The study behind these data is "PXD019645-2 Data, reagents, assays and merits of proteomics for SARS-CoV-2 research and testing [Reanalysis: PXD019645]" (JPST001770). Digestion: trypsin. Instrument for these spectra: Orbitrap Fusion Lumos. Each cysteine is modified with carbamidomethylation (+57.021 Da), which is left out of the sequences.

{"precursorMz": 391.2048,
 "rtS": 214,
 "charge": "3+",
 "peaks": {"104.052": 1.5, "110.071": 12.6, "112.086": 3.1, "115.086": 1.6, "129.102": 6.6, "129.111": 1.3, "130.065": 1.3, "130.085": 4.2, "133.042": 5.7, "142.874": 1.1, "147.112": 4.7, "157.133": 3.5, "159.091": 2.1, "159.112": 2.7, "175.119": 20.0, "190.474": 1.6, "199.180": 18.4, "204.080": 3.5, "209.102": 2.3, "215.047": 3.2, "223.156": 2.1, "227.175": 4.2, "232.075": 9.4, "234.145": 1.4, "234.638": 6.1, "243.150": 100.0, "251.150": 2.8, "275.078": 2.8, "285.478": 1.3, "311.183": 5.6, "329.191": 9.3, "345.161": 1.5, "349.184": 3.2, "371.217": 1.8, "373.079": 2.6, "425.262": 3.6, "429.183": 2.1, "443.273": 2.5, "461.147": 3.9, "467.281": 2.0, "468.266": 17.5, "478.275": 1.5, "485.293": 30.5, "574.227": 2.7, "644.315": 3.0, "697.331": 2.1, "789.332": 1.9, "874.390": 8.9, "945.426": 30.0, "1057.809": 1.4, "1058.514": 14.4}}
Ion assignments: 243.150 (y4²⁺), 485.293 (y4), 945.426 (y8), 175.119 (y1), 199.180 (a2), 468.266 (y4-NH3), 1058.514 (y9), 232.075 (int(AC)), 874.390 (y7), 234.638 (y4-NH3²⁺), 133.042 (imm. C(cam)), 311.183 (int(PGR)), 227.175 (b2), 461.147 (int(ACND)), 204.080 (int(AC-CO)), 112.086 (imm. R-NH3), 275.078 (int(CN)), 697.331 (y6-NH3), 429.183 (y7-NH3²⁺), 467.281 (y4-H2O), 371.217 (y3-NH3), 345.161 (int(LAC))
Putative peptide: ILACNDPGRR
P(correct): 0.99
Modifications: only the fixed ones | Chemical formula: C47H82N18O15S | Calculated monoisotopic mass: 1170.5928 Da | Share of listed intensity explained: 77% | Backbone bonds with an ion: 5 of 9 | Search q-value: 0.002